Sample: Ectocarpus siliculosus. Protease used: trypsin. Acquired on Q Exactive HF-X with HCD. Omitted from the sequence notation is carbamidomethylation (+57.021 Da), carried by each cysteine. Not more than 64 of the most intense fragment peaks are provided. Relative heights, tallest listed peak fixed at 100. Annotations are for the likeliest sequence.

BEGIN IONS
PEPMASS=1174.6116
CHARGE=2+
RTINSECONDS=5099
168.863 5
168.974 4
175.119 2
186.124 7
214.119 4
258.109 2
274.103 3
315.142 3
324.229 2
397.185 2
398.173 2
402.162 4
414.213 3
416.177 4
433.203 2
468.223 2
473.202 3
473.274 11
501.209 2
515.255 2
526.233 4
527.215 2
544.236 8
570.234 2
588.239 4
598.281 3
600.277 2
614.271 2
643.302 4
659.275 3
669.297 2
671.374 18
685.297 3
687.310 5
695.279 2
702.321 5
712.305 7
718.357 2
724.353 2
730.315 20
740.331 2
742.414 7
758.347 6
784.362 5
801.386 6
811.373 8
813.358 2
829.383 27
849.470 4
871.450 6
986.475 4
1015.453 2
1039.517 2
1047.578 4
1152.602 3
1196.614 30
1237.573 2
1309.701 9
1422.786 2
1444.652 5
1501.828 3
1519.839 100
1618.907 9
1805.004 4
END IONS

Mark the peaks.
- 473.274: y5
- 671.374: y7
- 742.414: y8
- 871.450: y9
- 986.475: y10
- 1196.614: y12
- 1309.701: y13
- 1422.786: y14
- 1519.839: y15
- 1618.907: y16
- 1805.004: y17
- 416.177: b5
- 544.236: b6
- 730.315: b7
- 829.383: b8
- 1039.517: b10
- 1152.602: b11
- 1501.828: y15-H2O
- 398.173: b5-H2O
- 526.233: b6-H2O
- 527.215: b6-NH3
- 712.305: b7-H2O
- 811.373: b8-H2O
- 702.321: a7
- 801.386: a8
- 258.109: int(EQ)
- 274.103: int(SGE)
- 324.229: int(PIL)
- 402.162: int(SGEQ)
- 414.213: int(QWV)
- 501.209: int(GEQW)

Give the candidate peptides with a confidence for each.
AASGEQWVPILPIDEAPTPGTAK
Estimated probability: 0.99